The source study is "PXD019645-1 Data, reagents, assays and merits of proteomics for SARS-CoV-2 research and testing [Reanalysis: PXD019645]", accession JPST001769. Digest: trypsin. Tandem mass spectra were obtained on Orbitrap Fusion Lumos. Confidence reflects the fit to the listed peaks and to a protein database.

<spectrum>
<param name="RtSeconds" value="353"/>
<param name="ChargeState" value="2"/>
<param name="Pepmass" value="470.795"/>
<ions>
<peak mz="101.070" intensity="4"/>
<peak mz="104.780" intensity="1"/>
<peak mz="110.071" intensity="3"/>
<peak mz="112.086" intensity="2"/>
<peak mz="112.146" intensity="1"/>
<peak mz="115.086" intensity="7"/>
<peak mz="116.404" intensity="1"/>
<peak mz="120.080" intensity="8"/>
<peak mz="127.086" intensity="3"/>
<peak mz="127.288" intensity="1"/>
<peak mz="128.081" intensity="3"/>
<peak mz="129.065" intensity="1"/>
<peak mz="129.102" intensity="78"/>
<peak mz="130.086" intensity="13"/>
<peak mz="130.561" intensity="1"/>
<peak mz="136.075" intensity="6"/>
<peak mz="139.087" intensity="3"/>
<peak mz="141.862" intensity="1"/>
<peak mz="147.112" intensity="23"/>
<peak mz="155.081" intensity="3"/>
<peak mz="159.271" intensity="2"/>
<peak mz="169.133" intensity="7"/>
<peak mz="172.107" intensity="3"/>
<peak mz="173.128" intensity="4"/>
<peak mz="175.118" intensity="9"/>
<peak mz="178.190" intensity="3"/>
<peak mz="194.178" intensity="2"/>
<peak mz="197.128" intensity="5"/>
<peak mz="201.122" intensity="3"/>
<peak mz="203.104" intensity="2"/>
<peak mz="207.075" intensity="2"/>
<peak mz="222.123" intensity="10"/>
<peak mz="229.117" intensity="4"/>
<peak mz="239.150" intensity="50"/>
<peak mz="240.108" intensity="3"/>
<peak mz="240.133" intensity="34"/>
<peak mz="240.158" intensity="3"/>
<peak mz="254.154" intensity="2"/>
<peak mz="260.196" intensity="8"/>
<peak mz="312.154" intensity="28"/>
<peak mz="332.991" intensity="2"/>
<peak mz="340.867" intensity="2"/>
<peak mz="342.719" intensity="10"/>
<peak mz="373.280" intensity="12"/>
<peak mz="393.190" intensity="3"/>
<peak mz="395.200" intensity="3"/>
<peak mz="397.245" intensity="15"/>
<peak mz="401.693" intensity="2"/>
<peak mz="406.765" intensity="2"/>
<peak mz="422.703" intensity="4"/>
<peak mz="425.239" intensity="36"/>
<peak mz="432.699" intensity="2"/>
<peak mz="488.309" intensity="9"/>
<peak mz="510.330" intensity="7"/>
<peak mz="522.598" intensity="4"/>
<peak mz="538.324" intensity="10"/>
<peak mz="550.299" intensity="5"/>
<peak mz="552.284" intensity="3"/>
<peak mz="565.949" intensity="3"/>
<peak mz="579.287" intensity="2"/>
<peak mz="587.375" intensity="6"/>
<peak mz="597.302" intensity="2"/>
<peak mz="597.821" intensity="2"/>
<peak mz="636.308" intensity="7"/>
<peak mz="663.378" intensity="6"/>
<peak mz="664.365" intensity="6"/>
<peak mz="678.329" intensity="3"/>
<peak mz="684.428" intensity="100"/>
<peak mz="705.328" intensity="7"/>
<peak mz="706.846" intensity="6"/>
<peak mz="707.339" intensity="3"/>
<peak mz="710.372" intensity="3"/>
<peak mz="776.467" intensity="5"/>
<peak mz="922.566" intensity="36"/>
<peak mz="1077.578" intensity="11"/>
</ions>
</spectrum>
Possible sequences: {"QKPVDLLK": "99%"}
Modified residues: none; Elemental formula: C43H77N11O12; Theoretical neutral mass: 939.5753 Da; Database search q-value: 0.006; Residues the ladder does not order: none
Peaks accounted for:
a(1): 101.070
y(1)-18: 129.102
y(1)-17: 130.086
y(1): 147.112
int PV-28: 169.133
int PV: 197.128
int DL-28: 201.122
int DL: 229.117
b(2)-18: 239.150
b(2)-17: 240.133
y(2): 260.196
int PVD: 312.154
y(6)^2: 342.719
y(3): 373.280
y(7)^2: 406.765
int PVDL: 425.239
y(4): 488.309
int PVDLL: 538.324
b(5)-18: 550.299
y(5): 587.375
b(6)-18: 663.378
b(6)-17: 664.365
y(6): 684.428
b(7)-18: 776.467